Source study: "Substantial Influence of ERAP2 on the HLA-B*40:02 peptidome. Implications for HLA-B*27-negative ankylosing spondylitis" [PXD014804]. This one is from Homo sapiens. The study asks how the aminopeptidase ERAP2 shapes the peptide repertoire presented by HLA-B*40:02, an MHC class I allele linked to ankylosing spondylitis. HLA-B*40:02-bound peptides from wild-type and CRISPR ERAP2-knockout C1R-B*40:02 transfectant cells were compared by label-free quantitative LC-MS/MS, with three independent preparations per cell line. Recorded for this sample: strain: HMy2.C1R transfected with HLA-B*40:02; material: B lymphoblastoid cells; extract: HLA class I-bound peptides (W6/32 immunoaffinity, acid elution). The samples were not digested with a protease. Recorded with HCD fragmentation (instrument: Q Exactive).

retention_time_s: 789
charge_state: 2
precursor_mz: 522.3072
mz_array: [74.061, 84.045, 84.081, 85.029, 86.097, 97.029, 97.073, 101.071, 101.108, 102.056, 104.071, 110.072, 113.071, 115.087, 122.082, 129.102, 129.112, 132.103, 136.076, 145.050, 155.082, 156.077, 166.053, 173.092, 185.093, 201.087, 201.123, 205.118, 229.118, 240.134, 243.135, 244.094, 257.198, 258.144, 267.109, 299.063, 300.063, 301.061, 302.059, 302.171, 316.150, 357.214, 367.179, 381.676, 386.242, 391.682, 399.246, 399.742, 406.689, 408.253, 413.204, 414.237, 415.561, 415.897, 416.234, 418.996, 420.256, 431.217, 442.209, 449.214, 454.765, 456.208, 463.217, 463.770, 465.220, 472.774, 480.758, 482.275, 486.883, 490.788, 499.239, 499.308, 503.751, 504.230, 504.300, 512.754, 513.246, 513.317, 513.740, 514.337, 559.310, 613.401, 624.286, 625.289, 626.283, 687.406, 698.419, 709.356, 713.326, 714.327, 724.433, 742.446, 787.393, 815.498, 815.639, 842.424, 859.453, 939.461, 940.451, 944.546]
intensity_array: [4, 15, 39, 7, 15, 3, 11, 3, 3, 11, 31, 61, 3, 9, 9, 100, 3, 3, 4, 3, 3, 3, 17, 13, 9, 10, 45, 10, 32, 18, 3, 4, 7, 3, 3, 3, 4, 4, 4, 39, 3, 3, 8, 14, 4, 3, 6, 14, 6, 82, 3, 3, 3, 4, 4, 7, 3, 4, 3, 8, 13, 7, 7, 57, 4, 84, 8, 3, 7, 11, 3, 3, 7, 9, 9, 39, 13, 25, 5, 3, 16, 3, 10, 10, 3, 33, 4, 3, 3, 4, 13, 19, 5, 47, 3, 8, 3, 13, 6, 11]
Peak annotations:
ion	m/z
y2	205.118
y3	302.171
y4	431.217
y5	559.310
y6	687.406
y7	815.498
y7++	408.253
y8	944.546
y8++	472.774
b2	229.118
b3	357.214
b5	613.401
b6	742.446
b7++	420.256
b8++	463.770
y4-H2O	413.204
y7-H2O++	399.246
y7-NH3++	399.742
b6-H2O	724.433
b8-H2O++	454.765
a2	201.123
int. PS	185.093
int. EK-H2O	240.134
int. KK	257.198
int. EK	258.144
int. EKK	386.242
int. EKKK	514.337
immonium E-H2O	84.045
immonium K-NH3	84.081
immonium K	101.108
immonium E	102.056
Peptide candidates:
1) VEKKKEPSV 0.99
Chemical formula: C46H82N12O15; Calculated monoisotopic mass: 1042.6023 Da; Bond coverage: 8 of 8; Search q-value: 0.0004; Protein: Hepatoma-derived growth factor-related protein 2 (HDGFL2, Q7Z4V5); Location: 463-471; Residues the ladder does not order: none